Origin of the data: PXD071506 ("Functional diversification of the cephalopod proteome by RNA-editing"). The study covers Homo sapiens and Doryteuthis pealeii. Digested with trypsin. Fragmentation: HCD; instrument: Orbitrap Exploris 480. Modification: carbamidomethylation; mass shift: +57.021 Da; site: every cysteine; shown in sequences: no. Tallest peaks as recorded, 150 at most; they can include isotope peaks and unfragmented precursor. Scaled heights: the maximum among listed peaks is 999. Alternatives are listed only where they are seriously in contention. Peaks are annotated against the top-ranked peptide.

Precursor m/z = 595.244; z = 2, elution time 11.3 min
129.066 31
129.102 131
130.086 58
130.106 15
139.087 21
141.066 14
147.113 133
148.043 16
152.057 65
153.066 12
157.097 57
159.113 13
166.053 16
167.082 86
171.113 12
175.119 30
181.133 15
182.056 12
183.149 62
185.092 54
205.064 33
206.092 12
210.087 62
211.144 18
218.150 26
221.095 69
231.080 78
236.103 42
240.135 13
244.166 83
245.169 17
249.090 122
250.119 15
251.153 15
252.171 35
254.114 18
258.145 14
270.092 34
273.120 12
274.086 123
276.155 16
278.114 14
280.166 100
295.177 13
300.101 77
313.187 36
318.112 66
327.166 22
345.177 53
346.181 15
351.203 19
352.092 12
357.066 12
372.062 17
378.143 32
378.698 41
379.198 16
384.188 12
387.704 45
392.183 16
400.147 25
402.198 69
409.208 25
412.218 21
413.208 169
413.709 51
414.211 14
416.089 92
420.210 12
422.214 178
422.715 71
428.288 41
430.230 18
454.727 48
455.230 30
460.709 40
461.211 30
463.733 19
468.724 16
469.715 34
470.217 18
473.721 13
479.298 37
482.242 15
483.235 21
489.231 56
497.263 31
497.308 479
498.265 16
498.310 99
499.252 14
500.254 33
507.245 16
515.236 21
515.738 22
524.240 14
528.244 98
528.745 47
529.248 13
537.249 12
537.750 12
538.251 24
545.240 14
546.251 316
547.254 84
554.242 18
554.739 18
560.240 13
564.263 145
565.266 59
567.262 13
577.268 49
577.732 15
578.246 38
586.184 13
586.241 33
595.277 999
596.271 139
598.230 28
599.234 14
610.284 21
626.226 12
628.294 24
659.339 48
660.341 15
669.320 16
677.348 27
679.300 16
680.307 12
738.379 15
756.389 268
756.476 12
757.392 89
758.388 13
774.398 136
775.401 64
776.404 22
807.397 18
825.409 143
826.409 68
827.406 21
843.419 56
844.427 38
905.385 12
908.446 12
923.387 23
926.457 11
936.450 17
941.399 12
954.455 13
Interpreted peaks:
129.102: y1-18
130.086: y1-17
130.106: y1-18 isotope
147.113: y1
171.113: internal IG
183.149: internal PI-28
185.092: b2-64
211.144: internal PI
221.095: a2
231.080: b2-18
249.090: b2
258.145: y2-18
276.155: y2
318.112: b3-98
345.177: y3-18
346.181: y3-18 isotope
352.092: b3-64
378.143: internal S[Phospho]PI
378.698: y8-18^2+
379.198: y8-18^2+ isotope
387.704: y8^2+
402.198: y4-18
412.218: internal PIGSG
416.089: b3
420.210: y4
422.214: y9-98^2+
422.715: y9-98^2+ isotope
489.231: y5-18
499.252: internal PIGSGS
507.245: y5
528.244: b5-98
529.248: b5-98 isotope
546.251: precursor-98^2+
564.263: y6
565.266: y6 isotope
586.241: precursor-18^2+
598.230: a5
599.234: a5 isotope
626.226: b5
659.339: y7-18
660.341: y7-18 isotope
677.348: y7
756.389: y8-18
757.392: y8-18 isotope
774.398: y8
775.401: y8 isotope
776.404: y8 2nd isotope
843.419: y9-98
844.427: y9-98 isotope
923.387: y9-18
941.399: y9
Candidate peptides:
1. M[Oxidation]TS[Phospho]PIGSGSEK - 0.99
Mods: oxidation on M1 and phosphorylation on S3 | Elemental formula: C44H77N12O22PS | Intensity explained: 40% | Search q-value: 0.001 | Protein match: Neurofilament protein (NF220, Q25388) | Protein positions: 715-725 | Neutral mass: 1188.473 Da | Residues whose order the peaks leave open: M1-T2, G8-S9